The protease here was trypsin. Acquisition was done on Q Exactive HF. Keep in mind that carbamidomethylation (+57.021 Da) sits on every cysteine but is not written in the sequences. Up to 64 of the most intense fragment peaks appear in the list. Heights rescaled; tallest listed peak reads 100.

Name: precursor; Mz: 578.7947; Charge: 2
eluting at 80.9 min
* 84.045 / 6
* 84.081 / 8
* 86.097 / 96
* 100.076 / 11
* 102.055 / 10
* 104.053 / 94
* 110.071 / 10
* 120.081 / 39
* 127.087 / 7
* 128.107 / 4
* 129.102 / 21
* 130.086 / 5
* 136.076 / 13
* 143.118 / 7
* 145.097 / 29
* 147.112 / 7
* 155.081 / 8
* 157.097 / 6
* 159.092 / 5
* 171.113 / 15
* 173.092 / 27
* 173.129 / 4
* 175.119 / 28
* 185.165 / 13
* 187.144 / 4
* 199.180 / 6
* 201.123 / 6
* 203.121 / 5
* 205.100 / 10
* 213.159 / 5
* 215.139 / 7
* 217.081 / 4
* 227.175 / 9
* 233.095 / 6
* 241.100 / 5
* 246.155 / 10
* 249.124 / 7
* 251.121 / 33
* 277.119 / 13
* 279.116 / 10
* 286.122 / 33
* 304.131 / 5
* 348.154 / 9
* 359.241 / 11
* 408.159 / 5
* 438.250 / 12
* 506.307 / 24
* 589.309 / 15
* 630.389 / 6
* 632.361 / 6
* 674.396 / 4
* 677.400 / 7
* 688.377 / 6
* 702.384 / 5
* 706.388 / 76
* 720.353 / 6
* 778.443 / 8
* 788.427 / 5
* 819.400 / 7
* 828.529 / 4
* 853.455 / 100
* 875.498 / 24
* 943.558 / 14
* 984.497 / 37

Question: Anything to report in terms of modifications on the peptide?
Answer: No, none to report.

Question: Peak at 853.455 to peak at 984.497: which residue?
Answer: The separation is 131.042, consistent with methionine (M) at residue mass 131.040.

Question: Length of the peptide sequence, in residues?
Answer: The peptide has 10 residues.

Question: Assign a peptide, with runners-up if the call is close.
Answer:
* ATMFEAFLAR: firm

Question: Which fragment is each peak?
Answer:
imm E-H2O: 84.045
imm L/I: 86.097
imm E: 102.055
imm M: 104.053
imm F: 120.081
a_2: 145.097
b_2-H2O: 155.081
b_2: 173.092
y_1: 175.119
int(TM-CO): 205.100
int(TM): 233.095
y_2: 246.155
int(FE-CO): 249.124
int(MF-CO): 251.121
int(FE): 277.119
int(MF): 279.116
b_3-H2O: 286.122
b_3: 304.131
int(FEA): 348.154
y_3: 359.241
int(MFE): 408.159
y_4: 506.307
y_6-H2O: 688.377
y_6: 706.388
y_7: 853.455
y_8: 984.497

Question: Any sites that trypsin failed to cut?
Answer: No missed sites.

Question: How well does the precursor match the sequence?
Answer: We calculate m/z 578.7946, so the error is +0.2 ppm.

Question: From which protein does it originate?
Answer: 2-oxoglutarate dehydrogenase complex component E1 (A0A7M7QH31), residues 290 to 299 (other genes whose proteins hold it: 6).

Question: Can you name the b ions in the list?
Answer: b2 and b3.